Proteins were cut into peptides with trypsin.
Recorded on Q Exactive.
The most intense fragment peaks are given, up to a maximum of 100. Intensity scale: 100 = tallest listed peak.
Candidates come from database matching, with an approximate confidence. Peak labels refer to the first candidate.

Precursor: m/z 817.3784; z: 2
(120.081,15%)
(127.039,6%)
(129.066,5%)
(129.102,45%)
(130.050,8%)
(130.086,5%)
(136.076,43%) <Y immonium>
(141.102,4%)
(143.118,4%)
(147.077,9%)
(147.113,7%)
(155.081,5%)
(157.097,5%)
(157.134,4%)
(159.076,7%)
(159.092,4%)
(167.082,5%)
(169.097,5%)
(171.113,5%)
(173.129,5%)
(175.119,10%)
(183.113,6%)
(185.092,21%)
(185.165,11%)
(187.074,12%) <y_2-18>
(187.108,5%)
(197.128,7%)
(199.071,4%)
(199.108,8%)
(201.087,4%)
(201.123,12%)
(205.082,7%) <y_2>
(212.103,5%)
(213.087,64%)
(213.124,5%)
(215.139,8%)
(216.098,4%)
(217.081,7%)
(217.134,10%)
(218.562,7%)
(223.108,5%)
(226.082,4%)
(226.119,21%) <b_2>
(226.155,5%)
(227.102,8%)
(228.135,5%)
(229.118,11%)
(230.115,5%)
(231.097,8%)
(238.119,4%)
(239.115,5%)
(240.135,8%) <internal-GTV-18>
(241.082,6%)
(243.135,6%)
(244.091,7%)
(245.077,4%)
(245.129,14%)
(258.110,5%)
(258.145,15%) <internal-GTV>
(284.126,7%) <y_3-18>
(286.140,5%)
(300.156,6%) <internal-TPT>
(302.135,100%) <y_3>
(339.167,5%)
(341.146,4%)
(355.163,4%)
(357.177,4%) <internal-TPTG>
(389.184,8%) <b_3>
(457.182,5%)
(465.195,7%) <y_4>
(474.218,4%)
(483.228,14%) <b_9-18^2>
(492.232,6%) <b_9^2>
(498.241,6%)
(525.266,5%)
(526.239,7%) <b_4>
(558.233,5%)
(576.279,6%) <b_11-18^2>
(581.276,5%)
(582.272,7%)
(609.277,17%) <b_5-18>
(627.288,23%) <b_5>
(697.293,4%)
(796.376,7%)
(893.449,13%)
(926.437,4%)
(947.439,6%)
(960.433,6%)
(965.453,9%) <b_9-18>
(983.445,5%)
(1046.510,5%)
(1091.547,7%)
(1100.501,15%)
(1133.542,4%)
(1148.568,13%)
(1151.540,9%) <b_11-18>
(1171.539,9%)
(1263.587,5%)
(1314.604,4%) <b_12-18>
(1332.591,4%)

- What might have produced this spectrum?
  * PQYHTPTGTVSYPDA	very strong

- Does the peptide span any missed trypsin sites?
  No missed sites.

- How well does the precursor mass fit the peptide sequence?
  Taking 817.3783 as the calculated m/z, the error equals +0.2 ppm.